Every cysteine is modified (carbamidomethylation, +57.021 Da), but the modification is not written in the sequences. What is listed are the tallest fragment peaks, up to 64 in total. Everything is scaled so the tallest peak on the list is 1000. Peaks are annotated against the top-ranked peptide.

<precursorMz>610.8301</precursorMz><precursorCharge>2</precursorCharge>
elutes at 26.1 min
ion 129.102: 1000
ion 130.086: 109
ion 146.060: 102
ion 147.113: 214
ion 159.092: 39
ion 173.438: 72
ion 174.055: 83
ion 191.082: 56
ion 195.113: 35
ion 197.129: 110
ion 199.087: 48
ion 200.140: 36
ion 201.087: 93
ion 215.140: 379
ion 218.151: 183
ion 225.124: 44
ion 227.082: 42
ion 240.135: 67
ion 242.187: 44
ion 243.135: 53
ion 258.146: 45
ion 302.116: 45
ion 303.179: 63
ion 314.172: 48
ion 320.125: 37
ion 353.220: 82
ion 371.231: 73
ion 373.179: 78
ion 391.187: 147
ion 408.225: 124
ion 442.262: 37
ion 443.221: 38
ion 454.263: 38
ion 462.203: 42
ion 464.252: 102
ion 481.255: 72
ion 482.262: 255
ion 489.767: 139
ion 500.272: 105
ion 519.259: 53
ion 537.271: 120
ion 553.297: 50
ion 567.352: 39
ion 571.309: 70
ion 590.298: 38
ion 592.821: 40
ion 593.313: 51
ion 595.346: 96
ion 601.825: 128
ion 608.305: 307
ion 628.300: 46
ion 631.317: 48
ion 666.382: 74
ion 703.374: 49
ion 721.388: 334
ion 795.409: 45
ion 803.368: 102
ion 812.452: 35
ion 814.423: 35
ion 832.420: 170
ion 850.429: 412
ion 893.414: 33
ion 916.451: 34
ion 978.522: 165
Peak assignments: 129.102 y1-H2O+, 850.429 y7+, 215.140 a2+, 721.388 y6+, 608.305 y5+, 482.262 b4-H2O+, 147.113 y1+, 218.151 y2+, 832.420 y7-H2O+, 978.522 y8+, 489.767 y8++, 601.825 parent-H2O++, 408.225 y3+, 537.271 y4+, 130.086 y1-NH3+, 500.272 b4+, 595.346 b5-H2O+, 201.087 int. AE, 353.220 b3-H2O+, 666.382 b6-H2O+, 371.231 b3+, 481.255 y8-NH3++, 240.135 int. KE-H2O, 243.135 b2+, 519.259 y4-H2O+, 703.374 y6-H2O+, 314.172 int. EIA, 302.116 int. EW(+3.99)-H2O, 258.146 int. KE, 242.187 int. LK, 225.124 b2-H2O+, 462.203 int. AEW(+3.99)A, 159.092 imm W, 590.298 y5-H2O+, 320.125 int. EW(+3.99), 200.140 y2-H2O+
Plausible peptides: {"ELKEIAEW(+3.99)AK": "very likely"}
Mods: oxidation to kynurenine on W8
Share of listed intensity explained: 76%
Taxon: Fusobacterium nucleatum

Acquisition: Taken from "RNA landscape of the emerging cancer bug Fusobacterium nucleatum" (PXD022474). The sample was obtained from Fusobacterium nucleatum subsp. nucleatum ATCC 23726. Conditions of this sample: strain: ATCC 23726. Proteins were subjected to digestion with trypsin. Instrument: Orbitrap Fusion, HCD.